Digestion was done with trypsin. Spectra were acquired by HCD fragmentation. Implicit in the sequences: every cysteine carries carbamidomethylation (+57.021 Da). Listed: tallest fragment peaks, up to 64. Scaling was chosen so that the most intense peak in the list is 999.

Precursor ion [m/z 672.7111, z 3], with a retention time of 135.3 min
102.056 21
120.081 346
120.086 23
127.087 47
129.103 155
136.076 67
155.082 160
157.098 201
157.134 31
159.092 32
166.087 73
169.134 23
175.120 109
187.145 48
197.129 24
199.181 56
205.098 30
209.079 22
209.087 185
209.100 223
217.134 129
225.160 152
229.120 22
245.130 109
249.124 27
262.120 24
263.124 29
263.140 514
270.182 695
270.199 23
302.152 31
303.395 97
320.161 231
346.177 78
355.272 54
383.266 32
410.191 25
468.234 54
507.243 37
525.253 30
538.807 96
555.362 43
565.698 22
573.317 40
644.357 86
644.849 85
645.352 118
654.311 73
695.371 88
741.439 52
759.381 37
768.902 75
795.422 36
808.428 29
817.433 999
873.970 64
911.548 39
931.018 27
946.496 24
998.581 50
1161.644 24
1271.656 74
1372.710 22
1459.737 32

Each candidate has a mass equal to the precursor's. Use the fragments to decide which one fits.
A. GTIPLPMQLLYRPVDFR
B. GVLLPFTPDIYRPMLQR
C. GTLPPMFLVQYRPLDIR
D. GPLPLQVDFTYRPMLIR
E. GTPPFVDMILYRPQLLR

(B)
Per candidate, the matched b and y ions number 1 for A, 11 for B, 1 for C, 3 for D and 2 for E.

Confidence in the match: 99%
Interpreted peaks:
120.081 imm F
129.103 a2+
136.076 imm Y
157.098 b2+
175.120 y1+
217.134 int(PF-CO)
229.120 int(DI)
245.130 int(PF)
249.124 int(FT)
270.182 b3+
346.177 int(PFT)
355.272 a4+
383.266 b4+
538.807 y8++
644.357 y5+
644.849 y10++
645.352 y10++ isotope
695.371 y11++
768.902 y12++
808.428 y13-H2O++
817.433 y13++
873.970 y14++
946.496 y7-NH3+
1271.656 y10-NH3+
1372.710 y11-NH3+